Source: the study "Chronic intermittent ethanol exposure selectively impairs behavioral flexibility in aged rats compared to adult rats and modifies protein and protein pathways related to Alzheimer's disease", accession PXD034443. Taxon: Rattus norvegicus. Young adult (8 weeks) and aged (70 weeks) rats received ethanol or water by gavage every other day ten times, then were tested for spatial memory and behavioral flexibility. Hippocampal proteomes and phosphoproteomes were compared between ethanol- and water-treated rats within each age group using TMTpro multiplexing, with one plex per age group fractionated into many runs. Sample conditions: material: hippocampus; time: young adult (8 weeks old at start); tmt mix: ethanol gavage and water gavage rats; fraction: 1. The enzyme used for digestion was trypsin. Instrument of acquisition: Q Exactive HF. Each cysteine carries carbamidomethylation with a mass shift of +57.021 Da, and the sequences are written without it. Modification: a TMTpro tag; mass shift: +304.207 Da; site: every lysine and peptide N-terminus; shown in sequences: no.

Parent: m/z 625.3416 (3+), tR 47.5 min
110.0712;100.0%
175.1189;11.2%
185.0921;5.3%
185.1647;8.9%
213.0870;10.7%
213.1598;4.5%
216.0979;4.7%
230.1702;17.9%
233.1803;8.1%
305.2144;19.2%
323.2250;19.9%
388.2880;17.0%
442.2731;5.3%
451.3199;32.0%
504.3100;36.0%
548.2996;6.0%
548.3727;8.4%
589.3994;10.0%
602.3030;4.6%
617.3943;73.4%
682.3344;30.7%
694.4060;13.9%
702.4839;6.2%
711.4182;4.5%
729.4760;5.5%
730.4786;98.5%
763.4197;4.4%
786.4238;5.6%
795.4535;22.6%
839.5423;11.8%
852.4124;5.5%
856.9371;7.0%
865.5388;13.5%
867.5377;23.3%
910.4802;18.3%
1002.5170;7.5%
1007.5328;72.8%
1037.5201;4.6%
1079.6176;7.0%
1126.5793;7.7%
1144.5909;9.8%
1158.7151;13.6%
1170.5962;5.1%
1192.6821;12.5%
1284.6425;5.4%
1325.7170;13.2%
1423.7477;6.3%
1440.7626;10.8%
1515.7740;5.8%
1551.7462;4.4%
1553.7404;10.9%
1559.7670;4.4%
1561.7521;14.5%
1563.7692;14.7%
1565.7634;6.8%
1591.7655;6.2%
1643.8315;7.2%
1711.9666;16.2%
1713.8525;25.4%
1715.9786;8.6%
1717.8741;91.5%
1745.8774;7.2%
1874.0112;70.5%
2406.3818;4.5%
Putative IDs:
- ENPKDYCIAR [0.90]
Monoisotopic mass: 1873.0013 Da
Error: +0.9 ppm
Matched intensity: 14%
Bonds covered: 5 of 9
Fragment annotation: 175.1189 (y1); 305.2144 (tag ion); 548.2996 (b2); 682.3344 (y5); 1192.6821 (b5); 1440.7626 (y9); 1515.7740 (b7); 1874.0112 (prec)
Probable co-eluting peptide: QAILHPDTNEK [z=3] - 451.3199 (y1); 504.3100 (b2); 617.3943 (b3); 694.4060 (y3); 730.4786 (b4); 795.4535 (y4); 867.5377 (b5); 910.4802 (y5); 1007.5328 (y6); 1079.6176 (b7); 1144.5909 (y7); 1423.7477 (b10)